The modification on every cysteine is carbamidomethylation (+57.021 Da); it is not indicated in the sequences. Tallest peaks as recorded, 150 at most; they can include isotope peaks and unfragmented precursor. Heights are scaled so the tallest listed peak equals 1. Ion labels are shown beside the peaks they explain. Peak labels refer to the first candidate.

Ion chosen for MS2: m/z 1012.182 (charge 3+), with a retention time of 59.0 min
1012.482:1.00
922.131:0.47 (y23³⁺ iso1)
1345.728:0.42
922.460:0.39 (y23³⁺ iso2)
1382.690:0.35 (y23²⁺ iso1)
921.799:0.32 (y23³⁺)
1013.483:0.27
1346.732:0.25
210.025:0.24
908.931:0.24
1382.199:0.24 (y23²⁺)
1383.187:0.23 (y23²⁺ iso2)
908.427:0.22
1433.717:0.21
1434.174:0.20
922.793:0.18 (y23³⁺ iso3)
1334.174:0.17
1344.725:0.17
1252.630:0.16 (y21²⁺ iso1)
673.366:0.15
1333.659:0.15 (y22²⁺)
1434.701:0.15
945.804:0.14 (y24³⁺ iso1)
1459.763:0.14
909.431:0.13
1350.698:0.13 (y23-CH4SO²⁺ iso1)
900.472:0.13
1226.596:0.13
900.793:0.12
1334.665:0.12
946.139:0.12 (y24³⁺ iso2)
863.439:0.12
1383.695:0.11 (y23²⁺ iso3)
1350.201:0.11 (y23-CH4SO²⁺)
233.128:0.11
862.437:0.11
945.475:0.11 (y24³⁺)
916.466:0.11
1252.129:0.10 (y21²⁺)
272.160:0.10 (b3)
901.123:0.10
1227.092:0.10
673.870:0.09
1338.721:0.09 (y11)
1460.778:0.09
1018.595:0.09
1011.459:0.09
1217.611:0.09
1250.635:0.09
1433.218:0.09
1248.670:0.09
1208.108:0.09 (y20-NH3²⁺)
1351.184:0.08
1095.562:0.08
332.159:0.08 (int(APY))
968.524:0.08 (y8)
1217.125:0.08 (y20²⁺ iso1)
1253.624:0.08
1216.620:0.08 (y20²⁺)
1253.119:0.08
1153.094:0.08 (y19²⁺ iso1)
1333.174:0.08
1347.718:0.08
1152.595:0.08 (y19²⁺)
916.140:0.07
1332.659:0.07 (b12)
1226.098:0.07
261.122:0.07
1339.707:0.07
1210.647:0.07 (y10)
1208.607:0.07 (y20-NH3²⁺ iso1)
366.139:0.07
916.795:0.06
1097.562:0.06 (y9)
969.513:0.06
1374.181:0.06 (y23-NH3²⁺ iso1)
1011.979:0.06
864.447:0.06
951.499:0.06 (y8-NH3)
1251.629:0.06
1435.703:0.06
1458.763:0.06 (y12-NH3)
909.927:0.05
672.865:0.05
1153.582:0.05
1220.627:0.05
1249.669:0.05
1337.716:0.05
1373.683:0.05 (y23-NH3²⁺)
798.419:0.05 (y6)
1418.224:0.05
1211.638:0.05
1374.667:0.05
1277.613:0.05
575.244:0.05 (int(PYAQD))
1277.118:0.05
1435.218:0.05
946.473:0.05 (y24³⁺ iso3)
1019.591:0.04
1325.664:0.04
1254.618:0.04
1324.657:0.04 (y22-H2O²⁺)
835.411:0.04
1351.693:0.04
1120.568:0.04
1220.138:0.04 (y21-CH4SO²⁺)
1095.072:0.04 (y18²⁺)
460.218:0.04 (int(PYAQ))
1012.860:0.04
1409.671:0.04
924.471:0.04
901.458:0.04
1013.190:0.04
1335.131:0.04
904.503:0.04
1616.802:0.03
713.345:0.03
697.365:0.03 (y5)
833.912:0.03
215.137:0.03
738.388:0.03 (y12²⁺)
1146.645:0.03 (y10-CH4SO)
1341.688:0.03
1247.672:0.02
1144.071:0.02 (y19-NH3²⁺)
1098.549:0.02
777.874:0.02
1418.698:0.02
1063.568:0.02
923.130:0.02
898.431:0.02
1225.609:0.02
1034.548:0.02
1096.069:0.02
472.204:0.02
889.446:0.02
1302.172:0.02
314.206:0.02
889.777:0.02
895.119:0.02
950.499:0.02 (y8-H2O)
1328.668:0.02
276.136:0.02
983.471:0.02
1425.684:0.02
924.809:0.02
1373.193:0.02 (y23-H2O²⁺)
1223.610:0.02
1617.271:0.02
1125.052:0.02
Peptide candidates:
- SLAPYAQDTQEKLNHQLEGLTFQM[Oxidation]KK 99%
Modified residues: oxidation on M24
Formula: C133H212N36O43S
Explained intensity: 36%
Measured neutral mass: 3033.524 Da
Order not shown by the fragments: S1-L2, T9-K12, L13-N14, G19-L20, F22-K26

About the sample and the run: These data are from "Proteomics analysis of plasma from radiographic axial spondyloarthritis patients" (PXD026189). The biological source of the sample is Homo sapiens. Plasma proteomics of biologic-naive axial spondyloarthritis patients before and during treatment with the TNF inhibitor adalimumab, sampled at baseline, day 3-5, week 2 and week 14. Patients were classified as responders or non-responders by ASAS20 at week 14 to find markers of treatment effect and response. Sample conditions: material: depleted plasma; treatment: adalimumab; clinical group: axial spondyloarthritis, non-responder. The protease used was trypsin. Spectrometer: Q Exactive HF.